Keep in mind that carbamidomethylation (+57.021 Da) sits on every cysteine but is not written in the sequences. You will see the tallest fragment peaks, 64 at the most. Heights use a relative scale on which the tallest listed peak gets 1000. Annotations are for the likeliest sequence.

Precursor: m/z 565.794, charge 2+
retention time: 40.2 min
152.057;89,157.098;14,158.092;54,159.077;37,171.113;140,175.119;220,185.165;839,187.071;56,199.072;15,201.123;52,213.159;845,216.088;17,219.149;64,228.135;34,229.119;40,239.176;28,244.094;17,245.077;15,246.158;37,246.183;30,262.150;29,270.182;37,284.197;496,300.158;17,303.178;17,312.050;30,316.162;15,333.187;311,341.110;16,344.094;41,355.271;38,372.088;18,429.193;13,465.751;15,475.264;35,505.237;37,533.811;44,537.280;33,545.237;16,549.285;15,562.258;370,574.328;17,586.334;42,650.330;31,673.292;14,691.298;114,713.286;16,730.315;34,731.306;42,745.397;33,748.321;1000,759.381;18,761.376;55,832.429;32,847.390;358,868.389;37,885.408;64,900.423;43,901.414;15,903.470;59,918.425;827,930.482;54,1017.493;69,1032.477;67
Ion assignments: 748.321 -> y8+, 213.159 -> b2+, 185.165 -> a2+, 918.425 -> y10+, 284.197 -> b3+, 562.258 -> y6+, 847.390 -> y9+, 333.187 -> y3+, 175.119 -> y1+, 171.113 -> int(VA), 691.298 -> y7+, 1017.493 -> y11+, 187.071 -> int(GE), 158.092 -> y1-NH3+, 900.423 -> y10-H2O+, 270.182 -> int(VAV), 505.237 -> y5+, 159.077 -> int(AS), 730.315 -> y8-H2O+, 228.135 -> int(AVG), 262.150 -> y2+, 244.094 -> int(GEG), 316.162 -> y3-NH3+, 673.292 -> y7-H2O+, 157.098 -> int(VG)
Candidates:
1. IVAVGEGGDASR | 0.99
Modifications: none | Monoisotopic mass: 1129.5728 Da | Explained intensity: 82% | Bonds covered: 10 of 11 | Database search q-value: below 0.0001 | Protein: Alcohol dehydrogenase, zinc-containing (SPO1593, Q5LT21) | Protein positions: 94-105 | Taxon: Ruegeria pomeroyi | Observed mass: 1129.573 Da

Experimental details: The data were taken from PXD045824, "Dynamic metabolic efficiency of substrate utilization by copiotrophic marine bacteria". Species listed for the study: Alteromonas macleodii and Ruegeria pomeroyi DSS-3. Recorded for this sample: strain: DSS-3; material: cells; medium: glucose + acetate. Digestion protease: trypsin. Measured on Orbitrap Fusion.